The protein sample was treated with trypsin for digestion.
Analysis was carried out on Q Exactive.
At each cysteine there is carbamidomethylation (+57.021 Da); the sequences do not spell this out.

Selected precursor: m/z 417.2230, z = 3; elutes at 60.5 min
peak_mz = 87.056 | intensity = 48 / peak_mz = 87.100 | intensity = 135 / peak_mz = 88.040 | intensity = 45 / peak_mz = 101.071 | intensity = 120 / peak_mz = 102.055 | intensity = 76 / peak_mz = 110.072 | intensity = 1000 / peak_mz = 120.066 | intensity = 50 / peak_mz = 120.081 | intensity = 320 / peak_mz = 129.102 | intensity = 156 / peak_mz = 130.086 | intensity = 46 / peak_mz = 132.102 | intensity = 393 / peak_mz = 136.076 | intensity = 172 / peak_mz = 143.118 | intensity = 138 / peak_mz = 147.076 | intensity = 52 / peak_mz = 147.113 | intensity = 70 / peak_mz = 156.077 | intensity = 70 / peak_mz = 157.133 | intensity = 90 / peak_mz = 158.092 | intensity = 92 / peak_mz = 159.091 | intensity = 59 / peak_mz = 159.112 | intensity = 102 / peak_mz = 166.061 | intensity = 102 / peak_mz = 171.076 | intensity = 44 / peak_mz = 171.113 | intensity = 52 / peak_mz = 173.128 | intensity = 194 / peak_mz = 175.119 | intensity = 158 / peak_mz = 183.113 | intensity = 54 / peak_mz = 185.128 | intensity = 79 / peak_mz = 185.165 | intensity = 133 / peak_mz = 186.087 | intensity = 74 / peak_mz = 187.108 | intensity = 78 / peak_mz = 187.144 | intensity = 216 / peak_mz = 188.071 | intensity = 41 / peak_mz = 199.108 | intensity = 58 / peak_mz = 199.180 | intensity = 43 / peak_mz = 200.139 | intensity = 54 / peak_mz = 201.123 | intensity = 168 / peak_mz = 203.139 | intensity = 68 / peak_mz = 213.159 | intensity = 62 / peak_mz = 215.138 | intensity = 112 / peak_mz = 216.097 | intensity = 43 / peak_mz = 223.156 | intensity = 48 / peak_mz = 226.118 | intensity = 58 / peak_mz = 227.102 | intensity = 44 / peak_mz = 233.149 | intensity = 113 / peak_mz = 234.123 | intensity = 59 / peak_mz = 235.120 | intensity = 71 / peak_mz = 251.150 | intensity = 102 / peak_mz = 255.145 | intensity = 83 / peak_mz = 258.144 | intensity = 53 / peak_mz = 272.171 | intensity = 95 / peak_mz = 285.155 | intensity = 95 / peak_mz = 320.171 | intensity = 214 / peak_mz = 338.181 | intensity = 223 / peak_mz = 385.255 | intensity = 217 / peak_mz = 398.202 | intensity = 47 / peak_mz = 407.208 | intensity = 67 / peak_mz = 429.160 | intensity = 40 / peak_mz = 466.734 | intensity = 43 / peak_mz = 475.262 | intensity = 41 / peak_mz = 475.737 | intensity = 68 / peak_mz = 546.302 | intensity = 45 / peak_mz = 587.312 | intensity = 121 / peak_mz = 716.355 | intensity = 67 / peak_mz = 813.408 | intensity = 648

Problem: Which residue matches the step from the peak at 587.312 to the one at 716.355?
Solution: The difference is 129.043, which corresponds to glutamate (E), residue mass 129.043.

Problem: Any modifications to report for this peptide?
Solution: No.

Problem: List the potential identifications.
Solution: VSIHPESDLPR
Match confidence: 99%

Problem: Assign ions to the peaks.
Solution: 175.119 (y1 +R) | 272.171 (y2 +P) | 385.255 (y3 +L) | 587.312 (y5 +SD) | 716.355 (y6 +E) | 813.408 (y7 +P) | 407.208 (y7^2+) | 475.737 (y8^2+ +H) | 187.108 (b2 +VS) | 158.092 (y1-NH3) | 255.145 (y2-NH3) | 285.155 (y5-H2O^2+) | 398.202 (y7-H2O^2+) | 466.734 (y8-H2O^2+) | 159.112 (a2) | 320.171 (internal SIH-H2O) | 338.181 (internal SIH) | 429.160 (internal PESD) | 88.040 (immonium D) | 102.055 (immonium E) | 110.072 (immonium H)

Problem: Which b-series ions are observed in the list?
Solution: b2.

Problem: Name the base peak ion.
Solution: Peak m/z 110.072 -> immonium H: the immonium ion of histidine.

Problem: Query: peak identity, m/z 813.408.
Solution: The ion y7 accounts for m/z 813.408: the last 7 residues (PESDLPR), charge 1+.

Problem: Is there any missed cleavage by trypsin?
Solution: No site was missed.